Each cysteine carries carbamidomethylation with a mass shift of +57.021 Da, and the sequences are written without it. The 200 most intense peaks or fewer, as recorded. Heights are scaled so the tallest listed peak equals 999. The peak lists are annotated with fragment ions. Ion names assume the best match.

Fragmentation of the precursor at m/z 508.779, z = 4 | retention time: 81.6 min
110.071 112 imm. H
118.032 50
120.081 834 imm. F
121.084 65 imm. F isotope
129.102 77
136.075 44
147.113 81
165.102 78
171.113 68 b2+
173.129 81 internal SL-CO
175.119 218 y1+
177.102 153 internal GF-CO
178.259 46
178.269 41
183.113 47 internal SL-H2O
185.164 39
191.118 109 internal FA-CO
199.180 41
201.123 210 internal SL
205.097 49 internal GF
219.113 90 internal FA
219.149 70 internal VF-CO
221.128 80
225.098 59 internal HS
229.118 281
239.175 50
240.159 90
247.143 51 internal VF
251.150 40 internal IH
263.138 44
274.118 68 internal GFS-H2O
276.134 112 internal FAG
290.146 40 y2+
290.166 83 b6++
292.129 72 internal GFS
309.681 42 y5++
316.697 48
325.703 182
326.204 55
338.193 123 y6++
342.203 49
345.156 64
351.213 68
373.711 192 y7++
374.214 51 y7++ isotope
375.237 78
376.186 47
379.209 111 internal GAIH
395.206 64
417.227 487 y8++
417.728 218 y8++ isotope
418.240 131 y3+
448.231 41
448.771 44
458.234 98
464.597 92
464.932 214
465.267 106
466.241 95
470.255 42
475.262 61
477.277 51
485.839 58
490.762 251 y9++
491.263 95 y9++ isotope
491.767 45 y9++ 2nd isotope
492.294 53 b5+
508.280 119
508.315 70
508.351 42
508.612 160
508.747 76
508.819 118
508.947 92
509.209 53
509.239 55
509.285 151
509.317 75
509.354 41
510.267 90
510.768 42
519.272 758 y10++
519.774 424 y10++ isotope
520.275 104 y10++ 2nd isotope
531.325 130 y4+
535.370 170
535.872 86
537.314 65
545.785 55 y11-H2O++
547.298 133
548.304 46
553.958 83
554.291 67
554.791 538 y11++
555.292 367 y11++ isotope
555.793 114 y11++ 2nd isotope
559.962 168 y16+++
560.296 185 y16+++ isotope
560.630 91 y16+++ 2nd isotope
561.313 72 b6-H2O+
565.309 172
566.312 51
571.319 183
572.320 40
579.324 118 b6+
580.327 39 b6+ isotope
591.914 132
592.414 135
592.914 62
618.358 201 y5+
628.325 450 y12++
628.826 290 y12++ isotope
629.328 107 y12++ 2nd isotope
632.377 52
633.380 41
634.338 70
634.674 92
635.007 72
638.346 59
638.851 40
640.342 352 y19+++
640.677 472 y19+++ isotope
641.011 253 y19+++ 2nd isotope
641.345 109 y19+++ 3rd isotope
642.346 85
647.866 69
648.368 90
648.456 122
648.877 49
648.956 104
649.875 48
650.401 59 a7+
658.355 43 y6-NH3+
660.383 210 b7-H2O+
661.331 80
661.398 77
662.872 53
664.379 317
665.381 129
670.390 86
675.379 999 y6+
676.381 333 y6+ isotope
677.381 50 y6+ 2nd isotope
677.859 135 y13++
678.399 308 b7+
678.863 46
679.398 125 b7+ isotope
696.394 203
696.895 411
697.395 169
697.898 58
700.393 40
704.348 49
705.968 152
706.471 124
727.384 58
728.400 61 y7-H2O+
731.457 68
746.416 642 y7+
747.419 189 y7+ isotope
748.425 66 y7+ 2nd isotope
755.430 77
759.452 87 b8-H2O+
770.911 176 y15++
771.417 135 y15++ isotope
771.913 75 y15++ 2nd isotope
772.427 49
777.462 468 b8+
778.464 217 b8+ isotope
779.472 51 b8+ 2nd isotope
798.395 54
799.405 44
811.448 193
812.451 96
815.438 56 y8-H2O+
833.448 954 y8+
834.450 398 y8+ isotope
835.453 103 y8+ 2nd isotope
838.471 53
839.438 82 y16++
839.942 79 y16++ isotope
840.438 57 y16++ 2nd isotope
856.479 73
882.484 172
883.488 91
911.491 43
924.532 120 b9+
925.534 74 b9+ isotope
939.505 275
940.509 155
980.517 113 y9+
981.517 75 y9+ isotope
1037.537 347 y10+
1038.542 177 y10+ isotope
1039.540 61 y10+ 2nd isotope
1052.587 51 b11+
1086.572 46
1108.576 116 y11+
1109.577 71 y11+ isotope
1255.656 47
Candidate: IGAIHSVVFAGFSAGSLKDR - 0.99
Modified residues: none | Chemical formula: C92H146N26O26 | Intensity explained: 64% | Bonds covered: 18 of 19 | From protein: Acetyl-coenzyme A synthetase 2 (ACS2, P52910) | Position in protein: 170-189 | Order not shown by the fragments: A3-I4

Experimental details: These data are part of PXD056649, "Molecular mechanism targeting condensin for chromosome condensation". The sample was sourced from Saccharomyces cerevisiae. Sample details: material: recombinant full-length Sgo1 with condensin holo-complex; treatment: BS3 crosslinking; extract: gel band, GluC then trypsin digest. Enzyme used for proteolysis: trypsin. The instrument used was Orbitrap Fusion Lumos.